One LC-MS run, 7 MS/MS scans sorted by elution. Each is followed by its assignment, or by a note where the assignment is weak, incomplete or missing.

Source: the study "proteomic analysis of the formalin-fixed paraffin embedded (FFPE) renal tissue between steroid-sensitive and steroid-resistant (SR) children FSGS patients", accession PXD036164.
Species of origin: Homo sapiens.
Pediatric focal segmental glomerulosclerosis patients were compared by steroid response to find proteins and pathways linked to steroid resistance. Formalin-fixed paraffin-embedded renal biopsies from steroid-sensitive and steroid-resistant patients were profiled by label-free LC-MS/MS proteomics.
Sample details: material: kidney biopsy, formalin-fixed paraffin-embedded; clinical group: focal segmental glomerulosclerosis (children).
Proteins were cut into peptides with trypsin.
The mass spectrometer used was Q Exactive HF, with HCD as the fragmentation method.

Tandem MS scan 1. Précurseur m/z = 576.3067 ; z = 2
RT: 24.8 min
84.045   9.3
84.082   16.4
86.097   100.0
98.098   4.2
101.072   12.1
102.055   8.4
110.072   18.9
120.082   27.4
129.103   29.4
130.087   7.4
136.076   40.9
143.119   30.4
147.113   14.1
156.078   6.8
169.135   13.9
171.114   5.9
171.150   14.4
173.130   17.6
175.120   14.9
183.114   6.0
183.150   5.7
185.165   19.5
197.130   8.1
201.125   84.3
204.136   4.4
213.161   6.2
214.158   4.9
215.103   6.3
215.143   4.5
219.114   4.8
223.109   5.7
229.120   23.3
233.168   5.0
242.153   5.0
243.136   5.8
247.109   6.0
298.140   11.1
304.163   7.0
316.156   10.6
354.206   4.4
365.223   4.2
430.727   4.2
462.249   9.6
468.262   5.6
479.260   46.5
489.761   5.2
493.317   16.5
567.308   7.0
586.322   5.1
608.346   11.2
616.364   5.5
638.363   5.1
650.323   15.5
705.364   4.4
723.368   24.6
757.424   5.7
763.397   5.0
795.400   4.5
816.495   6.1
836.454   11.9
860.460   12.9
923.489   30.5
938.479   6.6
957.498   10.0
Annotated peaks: imm K-NH3 84.082, imm L/I 86.097, imm F 120.082, y1-H2O 129.103, y1-NH3 130.087, y1 147.113, a2 201.125, y2 204.136, b2 229.120, b3-H2O 298.140, b3 316.156, y8^2+ 462.249, y4 493.317, p-H2O^2+ 567.308, y5 608.346, y6-H2O 705.364, y6 723.368, y7 836.454, y8 923.489
Top hit: DLSLDDFK(me)GK
Estimated confidence: 85%
Modifications: methylation on K8; Intensity explained: 50%; From protein: Thioredoxin-dependent peroxide reductase, mitochondrial (PRDX3, P30048); Precursor neutral mass: 1150.599 Da; Stretches of unproven order: D1-L2, F7-K8

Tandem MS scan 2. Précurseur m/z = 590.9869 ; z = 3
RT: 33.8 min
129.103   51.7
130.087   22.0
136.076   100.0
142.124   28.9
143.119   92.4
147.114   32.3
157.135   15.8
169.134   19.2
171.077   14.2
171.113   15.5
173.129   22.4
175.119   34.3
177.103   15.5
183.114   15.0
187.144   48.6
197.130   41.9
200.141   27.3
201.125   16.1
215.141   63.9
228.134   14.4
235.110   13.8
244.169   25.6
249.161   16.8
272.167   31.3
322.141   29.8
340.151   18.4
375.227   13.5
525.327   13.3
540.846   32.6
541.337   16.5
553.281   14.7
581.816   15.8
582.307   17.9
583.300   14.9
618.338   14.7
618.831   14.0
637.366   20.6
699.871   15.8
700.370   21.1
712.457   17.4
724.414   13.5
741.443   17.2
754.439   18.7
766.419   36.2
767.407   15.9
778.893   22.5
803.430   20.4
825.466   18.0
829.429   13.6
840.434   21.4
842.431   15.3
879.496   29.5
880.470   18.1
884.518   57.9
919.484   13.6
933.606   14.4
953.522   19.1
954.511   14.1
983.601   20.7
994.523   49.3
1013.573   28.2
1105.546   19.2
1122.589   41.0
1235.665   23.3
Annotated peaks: y1-H2O 129.103, y1-NH3 130.087, imm Y 136.076, y1 147.114, a2 187.144, b2-H2O 197.130, b2 215.141, int(SAY) 322.141, y9-NH3^2+ 553.281, y10^2+ 618.338, y5 637.366, y11^2+ 699.871, y11^2+ M+1 700.370, y6 766.419, y13^2+ 778.893, y14^2+ 829.429, y7 879.496, y8 994.523, y9-NH3 1105.546, y9 1122.589, y10 1235.665
Top hit: ITSAYLQDIENAYK(me)K
Estimated confidence: 85%
Modifications: methylation on K14; Intensity explained: 44%; From protein: NADH dehydrogenase [ubiquinone] 1 alpha subcomplex subunit 10, mitochondrial (NDUFA10, O95299); Precursor neutral mass: 1769.939 Da; Stretches of unproven order: S3-A4, N11-K14

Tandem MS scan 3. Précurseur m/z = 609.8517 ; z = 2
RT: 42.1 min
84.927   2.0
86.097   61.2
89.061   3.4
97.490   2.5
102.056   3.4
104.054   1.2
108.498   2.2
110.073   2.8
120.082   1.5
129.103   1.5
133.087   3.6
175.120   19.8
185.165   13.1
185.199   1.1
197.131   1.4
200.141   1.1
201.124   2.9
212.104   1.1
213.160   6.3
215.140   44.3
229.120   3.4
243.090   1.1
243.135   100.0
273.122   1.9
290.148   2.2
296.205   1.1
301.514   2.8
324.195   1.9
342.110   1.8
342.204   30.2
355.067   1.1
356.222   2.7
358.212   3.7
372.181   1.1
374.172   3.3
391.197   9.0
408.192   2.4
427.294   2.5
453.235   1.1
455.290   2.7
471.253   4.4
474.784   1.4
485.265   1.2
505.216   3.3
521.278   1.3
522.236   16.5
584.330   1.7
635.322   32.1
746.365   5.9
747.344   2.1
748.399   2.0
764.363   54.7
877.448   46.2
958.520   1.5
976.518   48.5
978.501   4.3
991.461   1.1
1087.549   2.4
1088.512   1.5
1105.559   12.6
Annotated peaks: imm L/I 86.097, imm E 102.056, imm H 110.073, y1-H2O 129.103, a2 243.135, y3 358.212, b3 408.192, y8^2+ 474.784, b4 521.278, b5 635.322, b6 748.399
Top hit: (fo)-ELHINLIPNK
Estimated confidence: 25%
Precursor neutral mass: 1217.689 Da

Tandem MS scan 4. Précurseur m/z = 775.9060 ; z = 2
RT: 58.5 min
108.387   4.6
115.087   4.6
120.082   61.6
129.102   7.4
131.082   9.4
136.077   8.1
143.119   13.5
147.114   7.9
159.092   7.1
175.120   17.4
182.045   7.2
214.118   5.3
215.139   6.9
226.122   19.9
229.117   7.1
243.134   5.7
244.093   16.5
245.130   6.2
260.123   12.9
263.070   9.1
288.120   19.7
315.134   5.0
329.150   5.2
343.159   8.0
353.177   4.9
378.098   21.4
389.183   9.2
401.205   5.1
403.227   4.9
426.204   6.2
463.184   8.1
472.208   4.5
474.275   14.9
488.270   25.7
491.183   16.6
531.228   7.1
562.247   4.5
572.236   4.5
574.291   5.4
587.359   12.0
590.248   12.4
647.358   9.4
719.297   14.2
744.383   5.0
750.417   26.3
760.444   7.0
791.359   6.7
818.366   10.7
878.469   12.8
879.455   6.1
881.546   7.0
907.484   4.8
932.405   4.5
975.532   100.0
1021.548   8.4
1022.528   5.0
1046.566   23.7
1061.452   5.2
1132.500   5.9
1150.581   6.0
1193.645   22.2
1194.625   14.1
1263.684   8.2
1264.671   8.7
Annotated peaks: imm F 120.082, y1-H2O 129.102, a1 131.082, y1 147.114, a2 260.123, b2 288.120, b3 401.205, y5 647.358, y6 760.444, b6 791.359, y8 1021.548, y10 1263.684
Top hit: (cam)-TELENFIMQQIK
Estimated confidence: 55%
Runners-up: TE(cam)LENFIMQQIK (prob. 20%)
Same sequence; the site is what is uncertain.
Precursor neutral mass: 1549.797 Da

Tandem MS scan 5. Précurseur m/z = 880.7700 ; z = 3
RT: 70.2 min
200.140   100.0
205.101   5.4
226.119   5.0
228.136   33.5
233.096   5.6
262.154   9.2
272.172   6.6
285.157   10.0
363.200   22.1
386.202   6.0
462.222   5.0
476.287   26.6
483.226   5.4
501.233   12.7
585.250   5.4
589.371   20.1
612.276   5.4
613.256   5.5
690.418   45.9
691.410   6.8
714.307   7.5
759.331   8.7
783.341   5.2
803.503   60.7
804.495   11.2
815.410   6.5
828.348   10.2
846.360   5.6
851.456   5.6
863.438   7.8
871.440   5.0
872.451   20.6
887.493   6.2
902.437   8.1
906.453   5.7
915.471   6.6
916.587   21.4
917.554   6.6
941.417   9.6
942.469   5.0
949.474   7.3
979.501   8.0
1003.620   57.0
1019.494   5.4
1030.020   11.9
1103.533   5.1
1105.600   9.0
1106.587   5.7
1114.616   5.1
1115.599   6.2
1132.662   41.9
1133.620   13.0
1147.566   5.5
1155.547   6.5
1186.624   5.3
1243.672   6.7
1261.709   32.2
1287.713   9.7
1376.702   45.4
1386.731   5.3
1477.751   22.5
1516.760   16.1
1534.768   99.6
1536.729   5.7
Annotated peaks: a2 205.101, b2 233.096, y4 462.222, y18^2+ 979.501, y19^2+ 1030.020, y12 1287.713
Top hit: MTDSFTEQADQVTAEVGK(me)LLGEEK
Estimated confidence: 25%
Runners-up: MTDSFTEQADQVTAE(me)VGKLLGEEK (prob. 10%)
Same sequence; the site is what is uncertain.
Precursor neutral mass: 2639.288 Da

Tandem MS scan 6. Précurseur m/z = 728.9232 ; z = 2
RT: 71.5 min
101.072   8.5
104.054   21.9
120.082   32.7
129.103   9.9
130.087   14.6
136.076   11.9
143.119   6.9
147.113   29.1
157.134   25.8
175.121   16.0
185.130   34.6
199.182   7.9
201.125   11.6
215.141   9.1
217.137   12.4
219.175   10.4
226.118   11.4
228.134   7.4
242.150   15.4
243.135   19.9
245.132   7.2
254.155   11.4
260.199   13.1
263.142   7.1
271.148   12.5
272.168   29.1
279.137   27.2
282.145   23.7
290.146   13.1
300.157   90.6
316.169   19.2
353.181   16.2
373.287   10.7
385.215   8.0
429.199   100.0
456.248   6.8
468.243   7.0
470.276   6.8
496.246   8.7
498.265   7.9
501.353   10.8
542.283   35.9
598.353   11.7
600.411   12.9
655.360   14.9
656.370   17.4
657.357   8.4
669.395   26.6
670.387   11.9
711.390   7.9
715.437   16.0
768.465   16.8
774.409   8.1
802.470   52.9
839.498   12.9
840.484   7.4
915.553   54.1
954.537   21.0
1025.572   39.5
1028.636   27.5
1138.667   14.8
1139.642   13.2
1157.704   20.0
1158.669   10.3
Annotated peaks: imm Q 101.072, y1-H2O 129.103, y1-NH3 130.087, y1 147.113, int(LS) 201.125, int(TI) 215.141, int(VQ) 228.134, int(QL) 242.150, int(IE) 243.135, y2 260.199, b3-H2O 282.145, b3 300.157, b4 429.199, int(DVQL) 456.248, b5 542.283, y5 600.411, y6 715.437, y7 802.470, y8 915.553, y9 1028.636
Top hit: (fo)-GTIEILSDVQLIK
Estimated confidence: 90%
Modifications: formylation on the N-terminus; Intensity explained: 46%; Precursor neutral mass: 1455.832 Da; Stretches of unproven order: G1-I3, V9-L11

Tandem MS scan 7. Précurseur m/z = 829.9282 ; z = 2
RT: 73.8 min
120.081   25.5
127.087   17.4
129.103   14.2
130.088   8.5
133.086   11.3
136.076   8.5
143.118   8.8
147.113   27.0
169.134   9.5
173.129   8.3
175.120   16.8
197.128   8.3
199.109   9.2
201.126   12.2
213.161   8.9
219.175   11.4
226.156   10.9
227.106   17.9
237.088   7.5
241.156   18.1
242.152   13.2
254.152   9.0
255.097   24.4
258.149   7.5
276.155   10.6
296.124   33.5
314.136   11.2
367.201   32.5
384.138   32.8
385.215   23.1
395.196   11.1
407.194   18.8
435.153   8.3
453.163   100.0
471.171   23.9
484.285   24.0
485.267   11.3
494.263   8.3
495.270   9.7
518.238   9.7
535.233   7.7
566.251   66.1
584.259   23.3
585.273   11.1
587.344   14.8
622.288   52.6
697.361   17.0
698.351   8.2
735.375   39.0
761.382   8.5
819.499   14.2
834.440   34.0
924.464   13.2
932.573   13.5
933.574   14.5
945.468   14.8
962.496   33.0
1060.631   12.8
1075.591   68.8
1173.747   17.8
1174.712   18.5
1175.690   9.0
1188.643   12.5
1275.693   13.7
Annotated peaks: y1-H2O 129.103, y1-NH3 130.088, y1 147.113, int(VL) 213.161, a2 227.106, b2-H2O 237.088, b2 255.097, y2-H2O 258.149, y2 276.155, int(PES-H2O) 296.124, int(PES) 314.136, b3 384.138, y3 407.194, b4-H2O 453.163, b4 471.171, y4-NH3 518.238, b5-H2O 566.251, b5 584.259, y5 622.288, y6 735.375, y7 834.440, b8 924.464, y8-NH3 945.468, y8 962.496, y9 1075.591, y10 1188.643, y11 1275.693
Top hit: (fo)-EPESILQVLSQMEK
Estimated confidence: 90%
Modifications: formylation on the N-terminus; Intensity explained: 60%; From protein: Aspartate aminotransferase, cytoplasmic (GOT1, P17174); Precursor neutral mass: 1657.842 Da; Stretches of unproven order: E1-P2, S10-Q11